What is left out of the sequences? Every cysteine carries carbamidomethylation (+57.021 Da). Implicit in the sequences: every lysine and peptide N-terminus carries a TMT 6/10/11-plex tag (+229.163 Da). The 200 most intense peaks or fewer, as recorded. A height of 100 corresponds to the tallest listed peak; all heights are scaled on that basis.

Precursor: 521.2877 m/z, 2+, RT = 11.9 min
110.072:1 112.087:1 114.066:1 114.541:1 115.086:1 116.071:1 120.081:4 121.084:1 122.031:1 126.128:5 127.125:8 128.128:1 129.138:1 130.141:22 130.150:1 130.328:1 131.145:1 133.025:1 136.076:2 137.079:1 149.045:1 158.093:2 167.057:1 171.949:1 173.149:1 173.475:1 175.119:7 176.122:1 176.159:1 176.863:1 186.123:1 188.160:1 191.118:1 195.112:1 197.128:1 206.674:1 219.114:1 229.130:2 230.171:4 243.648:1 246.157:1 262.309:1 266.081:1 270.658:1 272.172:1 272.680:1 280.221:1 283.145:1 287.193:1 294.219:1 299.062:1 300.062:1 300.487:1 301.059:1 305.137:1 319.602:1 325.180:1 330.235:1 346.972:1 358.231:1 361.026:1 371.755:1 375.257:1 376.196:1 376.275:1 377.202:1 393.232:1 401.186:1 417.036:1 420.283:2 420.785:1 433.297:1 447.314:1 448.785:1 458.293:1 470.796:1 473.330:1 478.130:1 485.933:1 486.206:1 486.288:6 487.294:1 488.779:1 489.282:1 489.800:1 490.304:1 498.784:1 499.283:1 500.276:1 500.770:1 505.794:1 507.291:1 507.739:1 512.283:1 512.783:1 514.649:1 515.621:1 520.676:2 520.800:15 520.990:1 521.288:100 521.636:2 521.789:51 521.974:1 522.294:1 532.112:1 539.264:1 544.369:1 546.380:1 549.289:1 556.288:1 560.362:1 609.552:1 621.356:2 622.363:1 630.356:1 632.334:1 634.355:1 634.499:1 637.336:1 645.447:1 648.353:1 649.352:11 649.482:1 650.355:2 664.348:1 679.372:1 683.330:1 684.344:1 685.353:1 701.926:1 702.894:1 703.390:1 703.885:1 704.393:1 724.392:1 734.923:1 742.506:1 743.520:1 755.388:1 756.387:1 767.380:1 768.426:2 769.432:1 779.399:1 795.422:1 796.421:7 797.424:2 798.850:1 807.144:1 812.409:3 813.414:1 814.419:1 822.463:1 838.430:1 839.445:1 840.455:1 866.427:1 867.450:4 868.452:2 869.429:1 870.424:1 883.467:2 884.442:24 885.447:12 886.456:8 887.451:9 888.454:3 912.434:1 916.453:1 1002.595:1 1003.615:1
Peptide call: GAQYFAR
Match confidence: 0.95
Mods: only the fixed ones
Elemental formula: C45[13C]4H73N12[15N]O12
Calculated monoisotopic mass: 1040.5606 Da
Precursor error: +0.2 ppm
Intensity explained: 68%
Species: Chlamydomonas reinhardtii
Stretches of unproven order: none
Peak identities:
175.12 y1 +R
246.16 y2 +A
556.29 y4 +YF
684.34 y5 +Q
755.39 y6 +A
287.19 b1 +G
358.23 b2 +A
486.29 b3 +Q
649.35 b4 +Y
796.42 b5 +F
867.45 b6 +A
158.09 y1-NH3
229.13 y2-NH3
376.20 y3-NH3
539.26 y4-NH3
779.40 b5-NH3
330.24 a2
458.29 a3
621.36 a4
768.43 a5
512.28 precursor-H2O 2+
521.29 precursor 2+
191.12 internal FA-CO
219.11 internal FA
112.09 imm R-NH3
120.08 imm F
136.08 imm Y
230.17 cleaved tag
126.13 tag reporter
127.13 tag reporter
128.13 tag reporter
129.14 tag reporter
130.14 tag reporter
131.15 tag reporter
121.08 imm F iso1
137.08 imm Y iso1
176.12 y1 iso1
377.20 y3-NH3 iso1
487.29 b3 iso1
512.78 precursor-H2O 2+ iso1
521.79 precursor 2+ iso1
522.29 precursor 2+ iso2
622.36 a4 iso1
650.36 b4 iso1
685.35 y5 iso1
756.39 y6 iso1
769.43 a5 iso1
797.42 b5 iso1
868.45 b6 iso1

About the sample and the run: The sample is from Chlamydomonas reinhardtii. Recorded for this sample: material: extracellular vesicles from culture medium. Digestion protease: trypsin. Instrument used: Orbitrap Fusion. Fragmentation used: HCD.